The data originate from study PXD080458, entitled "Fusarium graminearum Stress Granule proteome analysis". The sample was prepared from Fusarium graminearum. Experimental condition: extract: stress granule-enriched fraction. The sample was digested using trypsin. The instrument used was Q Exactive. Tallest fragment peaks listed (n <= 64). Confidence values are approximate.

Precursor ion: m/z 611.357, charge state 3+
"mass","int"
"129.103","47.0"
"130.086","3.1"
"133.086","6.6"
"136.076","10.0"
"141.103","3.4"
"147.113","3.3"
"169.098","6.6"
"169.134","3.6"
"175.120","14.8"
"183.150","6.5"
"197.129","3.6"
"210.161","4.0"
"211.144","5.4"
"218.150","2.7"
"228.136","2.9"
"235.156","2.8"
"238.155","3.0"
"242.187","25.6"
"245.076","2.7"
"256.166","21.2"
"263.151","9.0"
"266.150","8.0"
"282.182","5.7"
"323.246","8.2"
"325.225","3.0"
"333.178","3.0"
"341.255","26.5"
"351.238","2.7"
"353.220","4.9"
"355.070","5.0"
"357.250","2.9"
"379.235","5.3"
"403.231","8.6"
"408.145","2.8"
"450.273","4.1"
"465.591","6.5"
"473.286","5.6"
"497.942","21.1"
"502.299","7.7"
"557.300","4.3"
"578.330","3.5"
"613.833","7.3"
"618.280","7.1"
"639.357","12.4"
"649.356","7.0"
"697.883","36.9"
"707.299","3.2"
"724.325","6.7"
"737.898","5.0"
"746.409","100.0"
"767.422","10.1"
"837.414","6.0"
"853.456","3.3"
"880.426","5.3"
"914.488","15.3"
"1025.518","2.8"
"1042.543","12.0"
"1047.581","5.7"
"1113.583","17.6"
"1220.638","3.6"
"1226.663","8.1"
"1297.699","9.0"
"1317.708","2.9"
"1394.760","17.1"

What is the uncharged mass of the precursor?
Subtract 1.00728 from the m/z and multiply the result by 3: 1831.049 Da.

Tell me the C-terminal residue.
Arginine, i.e. R.

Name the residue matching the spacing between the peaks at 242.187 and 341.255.
The spacing of 99.068 matches valine (V), whose residue mass is 99.068.

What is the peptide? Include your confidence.
LKVPPALAQFQHVLDR, 99%

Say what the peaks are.
y(1)	175.120
y(3)	403.231
y(4)	502.299
y(5)	639.357
y(6)	767.422
y(7)	914.488
y(8)	1042.543
y(9)	1113.583
y(9)(2+)	557.300
y(10)	1226.663
y(10)(2+)	613.833
y(11)	1297.699
y(11)(2+)	649.356
y(12)	1394.760
y(12)(2+)	697.883
y(13)(2+)	746.409
y(13)(3+)	497.942
b(2)	242.187
b(3)	341.255
y(8)-NH3	1025.518
y(13)-NH3(2+)	737.898
b(3)-H2O	323.246
b(4)-NH3(2+)	211.144
b(7)-H2O(2+)	351.238
int(PA-CO)	141.103
int(PA)	169.098
int(VP-CO)	169.134
int(VP)	197.129
int(ALA)	256.166
int(PPA)	266.150
int(PAL)	282.182
int(KVP)	325.225
int(PALA)	353.220
int(PPAL)	379.235
int(PPALA)	450.273
int(PPALAQ)	578.330